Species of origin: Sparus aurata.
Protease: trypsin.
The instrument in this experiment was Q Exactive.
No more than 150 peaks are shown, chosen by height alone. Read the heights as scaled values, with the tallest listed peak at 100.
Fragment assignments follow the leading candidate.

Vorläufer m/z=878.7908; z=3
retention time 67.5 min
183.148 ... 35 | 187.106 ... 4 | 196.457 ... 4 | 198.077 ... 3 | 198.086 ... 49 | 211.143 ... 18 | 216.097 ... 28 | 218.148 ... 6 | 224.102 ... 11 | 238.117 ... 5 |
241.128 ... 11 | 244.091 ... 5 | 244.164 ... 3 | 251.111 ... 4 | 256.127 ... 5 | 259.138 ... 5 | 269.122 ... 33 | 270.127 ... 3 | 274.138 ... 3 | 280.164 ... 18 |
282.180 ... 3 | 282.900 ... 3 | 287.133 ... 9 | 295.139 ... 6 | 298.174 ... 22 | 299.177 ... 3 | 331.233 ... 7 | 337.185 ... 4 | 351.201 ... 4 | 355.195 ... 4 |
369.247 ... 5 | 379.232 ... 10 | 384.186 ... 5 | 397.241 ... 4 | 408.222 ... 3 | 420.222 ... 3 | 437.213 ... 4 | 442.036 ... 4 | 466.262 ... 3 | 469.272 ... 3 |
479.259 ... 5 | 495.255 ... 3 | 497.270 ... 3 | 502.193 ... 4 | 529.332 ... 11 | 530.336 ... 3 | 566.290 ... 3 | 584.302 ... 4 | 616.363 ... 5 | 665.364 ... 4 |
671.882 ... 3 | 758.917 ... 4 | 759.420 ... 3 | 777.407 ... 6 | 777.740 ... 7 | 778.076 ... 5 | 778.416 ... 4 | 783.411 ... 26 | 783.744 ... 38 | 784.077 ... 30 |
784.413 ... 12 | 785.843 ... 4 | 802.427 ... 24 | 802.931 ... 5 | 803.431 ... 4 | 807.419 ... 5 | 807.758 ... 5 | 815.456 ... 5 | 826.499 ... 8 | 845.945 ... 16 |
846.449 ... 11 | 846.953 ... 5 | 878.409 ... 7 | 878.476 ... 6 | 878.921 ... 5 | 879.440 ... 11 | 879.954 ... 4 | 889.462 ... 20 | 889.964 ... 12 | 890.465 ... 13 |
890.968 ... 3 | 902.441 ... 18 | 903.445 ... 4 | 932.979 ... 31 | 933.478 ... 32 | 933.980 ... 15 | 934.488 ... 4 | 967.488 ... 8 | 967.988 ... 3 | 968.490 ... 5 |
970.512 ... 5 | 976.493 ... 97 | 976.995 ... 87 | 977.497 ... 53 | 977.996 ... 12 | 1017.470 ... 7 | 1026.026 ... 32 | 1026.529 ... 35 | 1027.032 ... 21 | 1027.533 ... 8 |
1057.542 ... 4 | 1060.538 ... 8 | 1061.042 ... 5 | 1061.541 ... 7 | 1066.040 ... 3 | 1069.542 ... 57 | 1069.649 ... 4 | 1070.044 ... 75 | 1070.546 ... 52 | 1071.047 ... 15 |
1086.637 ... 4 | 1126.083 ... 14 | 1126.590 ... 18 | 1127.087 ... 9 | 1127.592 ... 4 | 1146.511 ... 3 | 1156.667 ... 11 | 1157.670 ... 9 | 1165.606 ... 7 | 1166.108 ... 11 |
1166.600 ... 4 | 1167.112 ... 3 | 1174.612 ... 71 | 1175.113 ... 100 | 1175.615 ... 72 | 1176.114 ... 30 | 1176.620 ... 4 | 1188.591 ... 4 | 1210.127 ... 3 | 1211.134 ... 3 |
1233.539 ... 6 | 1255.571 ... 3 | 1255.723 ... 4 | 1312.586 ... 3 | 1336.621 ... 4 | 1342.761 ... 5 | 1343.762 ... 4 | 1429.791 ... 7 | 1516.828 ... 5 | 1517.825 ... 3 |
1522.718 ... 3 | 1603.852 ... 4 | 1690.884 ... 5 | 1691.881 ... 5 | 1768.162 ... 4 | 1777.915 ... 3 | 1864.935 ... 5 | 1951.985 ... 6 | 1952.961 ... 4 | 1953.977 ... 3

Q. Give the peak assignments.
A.
y2 218.148
y3 331.233
y5 529.332
y6 616.363
y8 826.499
y11 1156.667
y12 1255.723
y13 1342.761
y13²⁺ 671.882
y14 1429.791
y15 1516.828
y15²⁺ 758.917
y16 1603.852
y16²⁺ 802.427
y17 1690.884
y17²⁺ 845.945
y18 1777.915
y18²⁺ 889.462
y19 1864.935
y19²⁺ 932.979
y20 1951.985
y20²⁺ 976.493
y21²⁺ 1026.026
y22²⁺ 1069.542
y23²⁺ 1126.083
y24²⁺ 1174.612
y25²⁺ 1210.127
b3 216.097
b4 287.133
b5 384.186
b6 497.270
b7 584.302
y20-H2O²⁺ 967.488
y22-H2O²⁺ 1060.538
y24-H2O²⁺ 1165.606
y24-NH3²⁺ 1166.108
b3-H2O 198.086
b4-H2O 269.122
b6-H2O 479.259
b7-H2O 566.290
b8-H2O 665.364
a4 259.138
a6 469.272
int. PL-CO 183.148
int. SV 187.106
int. PL 211.143
int. SAP-H2O 238.117
int. SAP 256.127
int. SVS 274.138
int. PLS-H2O 280.164
int. APL 282.180
int. PLS 298.174
int. PLSV 397.241
b4-H2O+i 270.127
int. PLS+i 299.177
y5+i 530.336
y15²⁺+i 759.420
y16²⁺+i 802.931
y16²⁺+2i 803.431
y17²⁺+i 846.449
y17²⁺+2i 846.953
y18²⁺+i 889.964
y18²⁺+2i 890.465
y18²⁺+3i 890.968
y19²⁺+i 933.478
y19²⁺+2i 933.980
y19²⁺+3i 934.488
y20-H2O²⁺+i 967.988
y20-H2O²⁺+2i 968.490
y20²⁺+i 976.995
y20²⁺+2i 977.497
y20²⁺+3i 977.996
y21²⁺+i 1026.529
y21²⁺+2i 1027.032
y21²⁺+3i 1027.533
y22-H2O²⁺+i 1061.042
y22-H2O²⁺+2i 1061.541
y22²⁺+i 1070.044
y22²⁺+2i 1070.546
y22²⁺+3i 1071.047
y23²⁺+i 1126.590
y23²⁺+2i 1127.087
y23²⁺+3i 1127.592
y11+i 1157.670
y24-NH3²⁺+i 1166.600
y24-NH3²⁺+2i 1167.112
y24²⁺+i 1175.113
y24²⁺+2i 1175.615
y24²⁺+3i 1176.114
y13+i 1343.762
y15+i 1517.825
y17+i 1691.881

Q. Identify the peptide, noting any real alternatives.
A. GASAPLSVSSSSSSSSVSSRPLSPTLAK (99%)